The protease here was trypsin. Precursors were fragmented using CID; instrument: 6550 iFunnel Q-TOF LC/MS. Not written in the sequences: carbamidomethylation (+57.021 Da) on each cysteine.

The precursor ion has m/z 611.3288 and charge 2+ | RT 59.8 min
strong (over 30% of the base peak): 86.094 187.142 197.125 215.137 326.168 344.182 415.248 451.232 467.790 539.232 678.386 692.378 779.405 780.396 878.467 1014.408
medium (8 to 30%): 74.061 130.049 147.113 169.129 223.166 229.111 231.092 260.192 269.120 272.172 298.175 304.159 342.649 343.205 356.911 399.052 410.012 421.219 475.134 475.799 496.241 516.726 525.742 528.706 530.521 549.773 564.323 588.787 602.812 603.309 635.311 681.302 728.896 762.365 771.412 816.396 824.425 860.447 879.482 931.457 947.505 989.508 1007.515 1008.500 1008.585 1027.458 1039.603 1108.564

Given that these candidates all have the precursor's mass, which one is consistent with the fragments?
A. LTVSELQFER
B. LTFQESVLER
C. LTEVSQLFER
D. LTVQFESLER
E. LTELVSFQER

Answer C: LTEVSQLFER. Counting the matched b and y ions gives 7 for A, 5 for B, 11 for C, 5 for D and 6 for E.

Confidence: 0.99
Identified fragments: imm. T 74.061 | imm. L/I 86.094 | a2 187.142 | b2-H2O 197.125 | b2 215.137 | y2 304.159 | b3-H2O 326.168 | b3 344.182 | y3 451.232 | y4 564.323 | precursor-NH3 2+ 602.812 | y5 692.378 | y6-NH3 762.365 | b7 771.412 | y6 779.405 | y7-H2O 860.447 | y7 878.467 | y8-H2O 989.508 | y8 1007.515 | y9 1108.564